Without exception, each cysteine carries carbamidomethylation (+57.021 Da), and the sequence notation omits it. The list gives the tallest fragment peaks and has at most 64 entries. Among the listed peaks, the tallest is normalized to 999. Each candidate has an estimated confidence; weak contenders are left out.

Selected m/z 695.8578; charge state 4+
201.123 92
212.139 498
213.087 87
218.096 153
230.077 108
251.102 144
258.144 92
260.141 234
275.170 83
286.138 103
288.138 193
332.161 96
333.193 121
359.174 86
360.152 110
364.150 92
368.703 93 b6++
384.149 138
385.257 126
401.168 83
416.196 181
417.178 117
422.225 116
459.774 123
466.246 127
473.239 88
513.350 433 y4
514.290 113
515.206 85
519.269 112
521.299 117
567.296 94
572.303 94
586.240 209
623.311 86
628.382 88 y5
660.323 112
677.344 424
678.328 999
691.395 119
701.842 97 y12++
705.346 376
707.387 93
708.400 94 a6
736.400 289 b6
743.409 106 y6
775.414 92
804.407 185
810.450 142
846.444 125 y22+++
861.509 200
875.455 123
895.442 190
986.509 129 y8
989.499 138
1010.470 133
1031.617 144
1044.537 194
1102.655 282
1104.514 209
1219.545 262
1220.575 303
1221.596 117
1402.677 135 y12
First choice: KDEIIHPLPAYTPGFDGWDDPLRK
Confidence: probable, 90%
Next best: none
Chemical formula: C129H190N32O37 | Precursor error: +1.8 ppm | Cleavages seen: 7 of 23 | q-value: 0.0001 | Protein: Probable dimethyl sulfoxide reductase chain YnfF (ynfF, P77783) | Position in protein: 659-682

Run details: Species: Escherichia coli. Peptides were generated by digestion with trypsin. Instrument: Q Exactive, HCD.